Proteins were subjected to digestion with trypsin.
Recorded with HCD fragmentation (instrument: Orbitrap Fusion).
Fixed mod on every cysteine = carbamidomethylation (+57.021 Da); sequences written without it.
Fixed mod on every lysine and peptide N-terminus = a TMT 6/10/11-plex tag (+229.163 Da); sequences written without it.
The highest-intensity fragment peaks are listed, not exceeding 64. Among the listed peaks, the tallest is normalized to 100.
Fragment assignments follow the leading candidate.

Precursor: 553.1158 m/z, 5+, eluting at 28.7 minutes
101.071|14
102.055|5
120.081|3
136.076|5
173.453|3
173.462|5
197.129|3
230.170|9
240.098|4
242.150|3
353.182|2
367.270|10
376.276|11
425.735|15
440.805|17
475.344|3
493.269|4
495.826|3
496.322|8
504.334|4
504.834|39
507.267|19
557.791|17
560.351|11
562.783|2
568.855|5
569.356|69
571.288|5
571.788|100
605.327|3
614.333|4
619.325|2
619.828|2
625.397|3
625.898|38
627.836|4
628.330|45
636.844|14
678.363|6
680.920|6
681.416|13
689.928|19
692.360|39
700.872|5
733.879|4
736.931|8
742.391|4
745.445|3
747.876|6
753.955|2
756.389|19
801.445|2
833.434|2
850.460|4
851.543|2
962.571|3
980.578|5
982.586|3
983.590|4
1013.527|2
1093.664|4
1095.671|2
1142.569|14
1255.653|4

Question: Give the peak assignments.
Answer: 571.788 (b7^2); 569.356 (y5^2); 628.330 (b8^2); 692.360 (b9^2); 504.834 (y4^2); 625.898 (y6^2); 507.267 (b6^2); 689.928 (y7^2); 756.389 (b10^2); 440.805 (y3^2); 425.735 (b5^2); 101.071 (Imm-Q); 1142.569 (b7); 681.416 (y7-NH3^2); 376.276 (y1); 560.351 (y5-H2O^2); 367.270 (y2^2); 230.170 (cleaved tag); 496.322 (y4-NH3^2); 747.876 (b10-NH3^2); 680.920 (y7-H2O^2); 136.076 (Imm-Y); 102.055 (Imm-E); 1255.653 (b8); 850.460 (b5); 745.445 (y8-NH3^2); 242.150 (internal LQ); 120.081 (Imm-F); 833.434 (b5-NH3); 753.955 (y8^2); 619.828 (b8-H2O^2+i); 562.783 (b7-H2O^2); 619.325 (b8-H2O^2); 1013.527 (b6)

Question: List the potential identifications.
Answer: RFSTEYELQQLEQFKK [99%]